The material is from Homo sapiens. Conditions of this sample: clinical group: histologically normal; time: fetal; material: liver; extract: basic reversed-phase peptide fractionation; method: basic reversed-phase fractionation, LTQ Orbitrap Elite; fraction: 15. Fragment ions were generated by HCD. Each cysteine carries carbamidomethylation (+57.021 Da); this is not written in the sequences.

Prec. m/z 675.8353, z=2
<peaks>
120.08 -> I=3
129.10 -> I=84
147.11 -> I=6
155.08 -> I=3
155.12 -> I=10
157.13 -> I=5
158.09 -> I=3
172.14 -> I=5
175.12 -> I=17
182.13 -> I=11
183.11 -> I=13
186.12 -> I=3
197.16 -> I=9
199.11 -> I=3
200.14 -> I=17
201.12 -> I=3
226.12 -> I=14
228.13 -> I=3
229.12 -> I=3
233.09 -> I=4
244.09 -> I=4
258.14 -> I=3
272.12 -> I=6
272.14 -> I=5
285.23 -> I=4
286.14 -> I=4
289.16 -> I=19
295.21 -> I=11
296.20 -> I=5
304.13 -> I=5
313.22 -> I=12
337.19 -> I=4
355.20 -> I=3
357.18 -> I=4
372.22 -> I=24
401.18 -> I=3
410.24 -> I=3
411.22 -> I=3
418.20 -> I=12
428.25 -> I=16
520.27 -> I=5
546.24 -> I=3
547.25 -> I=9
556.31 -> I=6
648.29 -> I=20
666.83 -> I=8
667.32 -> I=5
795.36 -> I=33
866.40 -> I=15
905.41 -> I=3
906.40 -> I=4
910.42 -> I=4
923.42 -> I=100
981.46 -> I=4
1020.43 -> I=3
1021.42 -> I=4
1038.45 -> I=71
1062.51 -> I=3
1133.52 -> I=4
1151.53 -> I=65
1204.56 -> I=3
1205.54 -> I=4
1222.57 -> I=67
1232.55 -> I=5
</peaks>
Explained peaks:
175.12 y_1
289.16 y_2
418.20 y_3
547.25 y_4
648.29 y_5
795.36 y_6
866.40 y_7
923.42 y_8
1038.45 y_9
1151.53 y_10
1222.57 y_11
200.14 b_2
313.22 b_3
428.25 b_4
556.31 b_6
1062.51 b_10
158.09 y_1-NH3
272.14 y_2-NH3
401.18 y_3-NH3
905.41 y_8-H2O
906.40 y_8-NH3
1020.43 y_9-H2O
1021.42 y_9-NH3
1133.52 y_10-H2O
1204.56 y_11-H2O
1205.54 y_11-NH3
182.13 b_2-H2O
183.11 b_2-NH3
295.21 b_3-H2O
296.20 b_3-NH3
410.24 b_4-H2O
411.22 b_4-NH3
172.14 a_2
285.23 a_3
666.83 prec-H2O++
667.32 prec-NH3++
201.12 internal LD-CO
229.12 internal LD
244.09 internal EN
286.14 internal LDG
357.18 internal ALDG
120.08 imm F
Likeliest peptide: KALDGAFTEENR 0.99
Calculated monoisotopic mass: 1349.6575 Da | Precursor mass error: -1.1 ppm | Share of listed intensity explained: 74% | Protein match: Talin-1 (TLN1, Q9Y490) | Organism: Homo sapiens | Neutral mass: 1349.656 Da | Order not fixed by the main ion series: none